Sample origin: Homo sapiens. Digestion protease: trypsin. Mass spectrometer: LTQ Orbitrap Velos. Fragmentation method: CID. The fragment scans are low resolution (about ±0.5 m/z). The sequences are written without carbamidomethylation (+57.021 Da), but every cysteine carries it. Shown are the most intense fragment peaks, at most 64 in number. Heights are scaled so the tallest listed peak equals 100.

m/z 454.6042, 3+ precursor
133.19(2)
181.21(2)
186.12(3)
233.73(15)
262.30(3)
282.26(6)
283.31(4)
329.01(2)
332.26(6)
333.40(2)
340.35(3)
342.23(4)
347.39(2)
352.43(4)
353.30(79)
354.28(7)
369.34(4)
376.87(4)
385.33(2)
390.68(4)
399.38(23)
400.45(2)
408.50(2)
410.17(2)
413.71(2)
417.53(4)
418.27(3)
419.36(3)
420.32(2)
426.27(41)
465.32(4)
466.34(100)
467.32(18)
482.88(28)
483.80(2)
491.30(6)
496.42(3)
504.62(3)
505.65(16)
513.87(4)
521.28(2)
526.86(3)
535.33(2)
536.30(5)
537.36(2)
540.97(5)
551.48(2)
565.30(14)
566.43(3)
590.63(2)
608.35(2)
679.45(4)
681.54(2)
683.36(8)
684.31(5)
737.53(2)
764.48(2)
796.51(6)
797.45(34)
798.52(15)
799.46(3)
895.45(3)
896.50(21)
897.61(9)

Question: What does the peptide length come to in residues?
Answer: Its length is 13 residues.

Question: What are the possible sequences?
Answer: K[Label:2H(4)]GAAFGFNVIATR[Label:13C(6)]
Conf.: 0.99
Also possible: none

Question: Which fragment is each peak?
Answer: 181.21 is y_1, 233.73 is y_4^2, 282.26 is y_2, 332.26 is b_4, 340.35 is y_6^2, 342.23 is b_7^2, 353.30 is y_3, 354.28 is y_3 isotope, 399.38 is b_8^2, 466.34 is y_4, 467.32 is y_4 isotope, 505.65 is b_10^2, 536.30 is b_6, 537.36 is b_6 isotope, 540.97 is b_11^2, 551.48 is y_10^2, 565.30 is y_5, 566.43 is y_5 isotope, 679.45 is y_6, 683.36 is b_7, 797.45 is b_8, 798.52 is b_8 isotope, 896.50 is b_9, 897.61 is b_9 isotope